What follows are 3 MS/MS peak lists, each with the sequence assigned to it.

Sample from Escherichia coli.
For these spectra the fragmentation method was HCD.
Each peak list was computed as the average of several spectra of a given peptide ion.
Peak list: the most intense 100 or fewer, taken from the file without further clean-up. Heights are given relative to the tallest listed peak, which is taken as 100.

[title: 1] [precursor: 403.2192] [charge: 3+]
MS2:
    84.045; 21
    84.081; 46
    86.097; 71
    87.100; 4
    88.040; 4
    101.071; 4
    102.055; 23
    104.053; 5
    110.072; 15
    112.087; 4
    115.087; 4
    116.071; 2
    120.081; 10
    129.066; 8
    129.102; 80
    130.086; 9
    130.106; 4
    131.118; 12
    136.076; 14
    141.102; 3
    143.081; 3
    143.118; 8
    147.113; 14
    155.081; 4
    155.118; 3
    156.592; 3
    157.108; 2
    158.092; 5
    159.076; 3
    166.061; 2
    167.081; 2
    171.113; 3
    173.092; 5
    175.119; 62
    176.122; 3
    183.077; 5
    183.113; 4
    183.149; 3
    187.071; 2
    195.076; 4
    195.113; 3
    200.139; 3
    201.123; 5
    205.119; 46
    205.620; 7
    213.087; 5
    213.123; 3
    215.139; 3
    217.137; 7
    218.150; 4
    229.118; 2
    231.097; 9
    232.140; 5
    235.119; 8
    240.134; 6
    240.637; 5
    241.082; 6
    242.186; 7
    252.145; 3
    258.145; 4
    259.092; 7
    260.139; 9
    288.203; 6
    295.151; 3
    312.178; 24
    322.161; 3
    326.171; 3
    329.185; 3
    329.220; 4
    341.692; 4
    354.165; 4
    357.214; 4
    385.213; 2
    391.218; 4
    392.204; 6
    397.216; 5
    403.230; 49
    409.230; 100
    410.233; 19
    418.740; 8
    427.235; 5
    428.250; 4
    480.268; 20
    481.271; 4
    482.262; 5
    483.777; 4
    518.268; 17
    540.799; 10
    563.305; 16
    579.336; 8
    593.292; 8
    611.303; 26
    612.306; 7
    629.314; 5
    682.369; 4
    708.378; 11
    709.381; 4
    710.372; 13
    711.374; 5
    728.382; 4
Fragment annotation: 175.119 (y1 +R), 312.178 (y2 +H), 156.592 (y2 2+), 409.230 (y3 +P), 205.119 (y3 2+), 480.268 (y4 +A), 579.336 (y5 +V), 708.378 (y6 +E), 418.740 (y7 2+ +K), 259.092 (b2 +EE), 629.314 (b5 +IKE), 728.382 (b6 +V), 157.108 (y1-H2O), 158.092 (y1-NH3), 295.151 (y2-NH3), 391.218 (y3-H2O), 392.204 (y3-NH3), 241.082 (b2-H2O), 354.165 (b3-H2O), 482.262 (b4-H2O), 611.303 (b5-H2O), 710.372 (b6-H2O), 102.055 (a1), 231.097 (a2), 397.216 (precursor-H2O 3+), 143.118 (int VA-CO), 171.113 (int VA), 201.123 (int EV-CO), 229.118 (int EV), 235.119 (int PH), 240.134 (int KE-H2O), 242.186 (int IK), 258.145 (int KE), 357.214 (int KEV), 428.250 (int KEVA), 84.045 (E-H2O immonium), 84.081 (K-NH3 immonium), 86.097 (L/I immonium), 110.072 (H immonium), 112.087 (R-NH3 immonium), 87.100 (L/I immonium isotope), 176.122 (y1 isotope), 205.620 (y3 2+ isotope), 410.233 (y3 isotope), 481.271 (y4 isotope), 612.306 (b5-H2O isotope), 709.381 (y6 isotope), 711.374 (b6-H2O isotope)
Best candidate: EEIKEVAPHR
Match confidence: 99%
Source protein: ATP-dependent Clp protease ATP-binding subunit ClpX (clpX, P0A6H1)

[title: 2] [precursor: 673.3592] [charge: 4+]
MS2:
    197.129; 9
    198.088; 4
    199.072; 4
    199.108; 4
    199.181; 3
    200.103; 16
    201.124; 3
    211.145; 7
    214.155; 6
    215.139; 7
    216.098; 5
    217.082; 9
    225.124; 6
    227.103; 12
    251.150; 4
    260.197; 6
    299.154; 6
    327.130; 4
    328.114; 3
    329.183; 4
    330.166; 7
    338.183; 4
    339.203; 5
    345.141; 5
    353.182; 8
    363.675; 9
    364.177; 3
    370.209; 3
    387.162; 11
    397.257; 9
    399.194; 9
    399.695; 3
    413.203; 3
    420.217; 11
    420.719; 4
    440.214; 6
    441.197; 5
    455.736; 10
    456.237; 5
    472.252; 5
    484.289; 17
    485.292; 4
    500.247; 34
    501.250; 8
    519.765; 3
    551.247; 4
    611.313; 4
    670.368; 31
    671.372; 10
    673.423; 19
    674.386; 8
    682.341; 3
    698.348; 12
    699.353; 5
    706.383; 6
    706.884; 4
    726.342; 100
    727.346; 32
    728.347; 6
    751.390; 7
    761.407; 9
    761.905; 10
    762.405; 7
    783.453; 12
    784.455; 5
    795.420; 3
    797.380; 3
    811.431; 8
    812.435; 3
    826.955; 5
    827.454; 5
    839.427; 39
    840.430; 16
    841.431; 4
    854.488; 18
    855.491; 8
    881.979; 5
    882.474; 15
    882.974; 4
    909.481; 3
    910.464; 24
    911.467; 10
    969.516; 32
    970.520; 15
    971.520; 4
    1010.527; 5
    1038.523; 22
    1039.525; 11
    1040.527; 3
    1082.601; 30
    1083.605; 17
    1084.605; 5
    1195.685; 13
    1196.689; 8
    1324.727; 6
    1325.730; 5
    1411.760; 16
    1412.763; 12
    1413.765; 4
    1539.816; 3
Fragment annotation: 260.197 (y2 +LK), 397.257 (y3 +H), 484.289 (y4 +S), 670.368 (y5 +W), 783.453 (y6 +I), 854.488 (y7 +A), 969.516 (y8 +D), 1082.601 (y9 +L), 1195.685 (y10 +I), 1324.727 (y11 +E), 1411.760 (y12 +S), 706.383 (y12 2+), 1539.816 (y13 +Q), 826.955 (y14 2+ +L), 387.162 (b3 +DRD), 500.247 (b4 +I), 299.154 (b5 2+ +P), 726.342 (b6 +E), 363.675 (b6 2+), 839.427 (b7 +L), 420.217 (b7 2+), 910.464 (b8 +A), 455.736 (b8 2+), 1038.523 (b9 +Q), 519.765 (b9 2+), 761.407 (y13-H2O 2+), 761.905 (y13-NH3 2+), 881.979 (y15-H2O 2+), 882.474 (y15-NH3 2+), 472.252 (a4), 698.348 (a6), 811.431 (a7), 1010.527 (a9), 198.088 (int QS-H2O), 199.072 (int SE-H2O), 199.108 (int PE-CO), 200.103 (int AQ), 211.145 (int IP), 216.098 (int QS), 217.082 (int SE), 227.103 (int PE), 251.150 (int HL), 327.130 (int QSE-H2O), 329.183 (int LQS), 330.166 (int SEI), 338.183 (int SHL), 345.141 (int QSE), 370.209 (int QLQ), 364.177 (b6 2+ isotope), 420.719 (b7 2+ isotope), 456.237 (b8 2+ isotope), 485.292 (y4 isotope), 501.250 (b4 isotope), 671.372 (y5 isotope), 699.353 (a6 isotope), 706.884 (y12 2+ isotope), 727.346 (b6 isotope), 728.347 (b6 2nd isotope), 762.405 (y13-NH3 2+ isotope), 784.455 (y6 isotope), 812.435 (a7 isotope), 827.454 (y14 2+ isotope), 840.430 (b7 isotope), 841.431 (b7 2nd isotope), 855.491 (y7 isotope), 882.974 (y15-NH3 2+ isotope), 911.467 (b8 isotope), 970.520 (y8 isotope), 971.520 (y8 2nd isotope), 1039.525 (b9 isotope), 1040.527 (b9 2nd isotope), 1083.605 (y9 isotope), 1084.605 (y9 2nd isotope), 1196.689 (y10 isotope), 1325.730 (y11 isotope), 1412.763 (y12 isotope), 1413.765 (y12 2nd isotope)
Best candidate: DRDIPELAQLQSEILDAIWSHLK
Match confidence: 99%

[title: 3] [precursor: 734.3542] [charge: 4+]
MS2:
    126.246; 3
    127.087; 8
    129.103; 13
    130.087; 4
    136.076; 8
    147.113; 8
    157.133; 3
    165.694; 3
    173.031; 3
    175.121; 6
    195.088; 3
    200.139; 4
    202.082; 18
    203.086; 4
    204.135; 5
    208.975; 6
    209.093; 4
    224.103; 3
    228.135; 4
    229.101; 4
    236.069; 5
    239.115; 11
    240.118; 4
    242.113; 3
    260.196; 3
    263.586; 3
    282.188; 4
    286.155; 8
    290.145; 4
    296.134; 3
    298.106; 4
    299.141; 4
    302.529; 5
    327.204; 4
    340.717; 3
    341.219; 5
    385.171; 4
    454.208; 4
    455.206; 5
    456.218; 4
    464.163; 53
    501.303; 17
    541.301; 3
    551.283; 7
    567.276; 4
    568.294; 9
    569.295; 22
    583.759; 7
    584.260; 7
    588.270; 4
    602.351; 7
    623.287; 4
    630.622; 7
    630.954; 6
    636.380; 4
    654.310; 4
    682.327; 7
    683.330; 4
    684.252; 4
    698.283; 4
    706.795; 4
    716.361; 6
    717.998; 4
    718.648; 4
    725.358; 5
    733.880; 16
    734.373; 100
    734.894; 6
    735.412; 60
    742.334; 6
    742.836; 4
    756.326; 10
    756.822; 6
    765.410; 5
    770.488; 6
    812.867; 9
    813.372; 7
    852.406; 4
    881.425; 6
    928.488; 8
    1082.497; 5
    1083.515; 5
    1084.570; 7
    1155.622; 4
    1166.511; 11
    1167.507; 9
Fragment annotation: 147.113 (y1 +K), 260.196 (y2 +L), 501.303 (y5 +PGS), 602.351 (y6 +T), 765.410 (y7 +Y), 928.488 (y8 +Y), 1084.570 (y10 +GV), 1155.622 (y11 +A), 129.103 (y1-H2O), 130.087 (y1-NH3), 569.295 (y11-H2O 2+), 209.093 (b2-H2O), 706.795 (b14-H2O 2+), 756.326 (b15-H2O 2+), 812.867 (b16-H2O 2+), 224.103 (int PGS-H2O), 228.135 (int AGV), 242.113 (int PGS), 296.134 (int TGH), 136.076 (Y immonium), 756.822 (b15-H2O 2+ isotope), 813.372 (b16-H2O 2+ isotope)
Best candidate: EPGPAC[Carbamidomethyl]HQTGHNSGVIHAGVYYTPGSLK
Match confidence: 90%